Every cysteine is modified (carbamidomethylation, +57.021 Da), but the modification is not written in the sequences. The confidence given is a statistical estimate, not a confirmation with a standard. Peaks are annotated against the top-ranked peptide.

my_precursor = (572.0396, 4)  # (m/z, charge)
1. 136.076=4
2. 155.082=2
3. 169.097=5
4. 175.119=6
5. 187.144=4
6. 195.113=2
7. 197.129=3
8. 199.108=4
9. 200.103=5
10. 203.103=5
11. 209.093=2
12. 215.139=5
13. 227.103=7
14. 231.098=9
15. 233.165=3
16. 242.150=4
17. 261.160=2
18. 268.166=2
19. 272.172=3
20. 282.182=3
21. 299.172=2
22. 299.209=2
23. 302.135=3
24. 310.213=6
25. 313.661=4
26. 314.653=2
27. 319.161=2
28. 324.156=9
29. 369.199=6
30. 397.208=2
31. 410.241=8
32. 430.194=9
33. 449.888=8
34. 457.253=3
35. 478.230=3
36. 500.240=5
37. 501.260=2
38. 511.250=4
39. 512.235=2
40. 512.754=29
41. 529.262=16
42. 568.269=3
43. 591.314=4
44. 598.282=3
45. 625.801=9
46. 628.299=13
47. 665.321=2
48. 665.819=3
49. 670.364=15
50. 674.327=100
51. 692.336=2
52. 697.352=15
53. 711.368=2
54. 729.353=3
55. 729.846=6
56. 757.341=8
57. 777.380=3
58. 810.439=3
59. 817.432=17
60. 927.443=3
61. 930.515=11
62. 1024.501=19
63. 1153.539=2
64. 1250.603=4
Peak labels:
ion	m/z
y1	175.119
y3	369.199
y4	500.240
y6	628.299
y6(2+)	314.653
y7	757.341
y9	927.443
y10	1024.501
y10(2+)	512.754
y11	1153.539
y12	1250.603
y12(2+)	625.801
y13(2+)	674.327
y13(3+)	449.888
b2	231.098
b3	302.135
b4	430.194
b5	529.262
b7	697.352
b8	810.439
y11-18(2+)	568.269
y13-18(2+)	665.321
y13-17(2+)	665.819
y14-18(2+)	729.353
y14-17(2+)	729.846
b5-18	511.250
b5-17	512.235
a2	203.103
int PG	155.082
int PA	169.097
int PP	195.113
int VP	197.129
int PE-28	199.108
int AQ	200.103
int PE-18	209.093
int PE	227.103
int LQ	242.150
int VPA	268.166
int PAL	282.182
int AQV	299.172
int PPE	324.156
int EPGL	397.208
int PALQ	410.241
int PPEPG	478.230
int PPEPGL	591.314
Assignment: TEAQVPALQPPEPGLEGAMGHR (confidence 99%)
Elemental formula: C98H157N29O32S
Monoisotopic mass: 2284.1270 Da
Precursor mass error: +1.0 ppm
Bond coverage: 16 of 21
Organism: Homo sapiens

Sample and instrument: The analysed material came from Homo sapiens. The peptides result from digestion with trypsin. Ion dissociation was performed by HCD.